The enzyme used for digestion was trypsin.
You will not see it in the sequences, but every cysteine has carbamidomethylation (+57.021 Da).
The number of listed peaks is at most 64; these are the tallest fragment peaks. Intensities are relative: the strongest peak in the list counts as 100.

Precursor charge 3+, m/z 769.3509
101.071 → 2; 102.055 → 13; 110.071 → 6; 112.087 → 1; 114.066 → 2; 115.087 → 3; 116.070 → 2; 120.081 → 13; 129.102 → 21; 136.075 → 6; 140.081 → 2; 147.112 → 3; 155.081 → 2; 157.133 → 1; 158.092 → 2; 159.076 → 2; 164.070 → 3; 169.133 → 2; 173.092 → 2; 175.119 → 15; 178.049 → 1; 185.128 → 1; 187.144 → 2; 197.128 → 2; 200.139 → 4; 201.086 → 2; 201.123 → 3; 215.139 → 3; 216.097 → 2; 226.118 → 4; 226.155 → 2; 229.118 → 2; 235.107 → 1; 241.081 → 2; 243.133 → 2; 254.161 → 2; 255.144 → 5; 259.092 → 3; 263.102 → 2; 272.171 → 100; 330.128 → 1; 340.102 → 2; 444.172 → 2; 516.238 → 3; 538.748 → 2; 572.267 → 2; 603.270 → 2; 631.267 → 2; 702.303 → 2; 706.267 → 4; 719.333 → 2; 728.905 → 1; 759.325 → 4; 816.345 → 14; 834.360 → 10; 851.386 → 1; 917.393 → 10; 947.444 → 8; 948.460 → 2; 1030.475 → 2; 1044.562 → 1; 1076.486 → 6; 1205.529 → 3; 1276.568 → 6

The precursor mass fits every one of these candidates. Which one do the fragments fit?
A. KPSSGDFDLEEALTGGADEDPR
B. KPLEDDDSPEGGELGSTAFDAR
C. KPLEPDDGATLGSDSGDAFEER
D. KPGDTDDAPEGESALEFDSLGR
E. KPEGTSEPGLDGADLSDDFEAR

Answer: A, KPSSGDFDLEEALTGGADEDPR. The number of matched b and y ions is 19 for A, 2 for B, 2 for C, 2 for D and 2 for E.

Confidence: 0.99
Interpreted peaks:
mz,ion
175.119,y1
272.171,y2
516.238,y4
631.267,y5
702.303,y6
759.325,y7
816.345,y8
917.393,y9
1030.475,y10
226.155,b2
572.267,b6
719.333,b7
834.360,b8
947.444,b9
1076.486,b10
538.748,b10^2+
1205.529,b11
603.270,b11^2+
1276.568,b12
158.092,y1-NH3
254.161,y2-H2O
255.144,y2-NH3
157.133,internal AL-CO
159.076,internal TG
173.092,internal EA-CO
185.128,internal AL
187.144,internal LT-CO
197.128,internal LT-H2O
201.086,internal EA
201.123,internal DL-CO
215.139,internal LT
216.097,internal TGG
229.118,internal DL
235.107,internal DF-CO
241.081,internal EE-H2O
243.133,internal LE
259.092,internal EE
263.102,internal DF
330.128,internal EEA
444.172,internal PSSGD
102.055,immonium E
112.087,immonium R-NH3
120.081,immonium F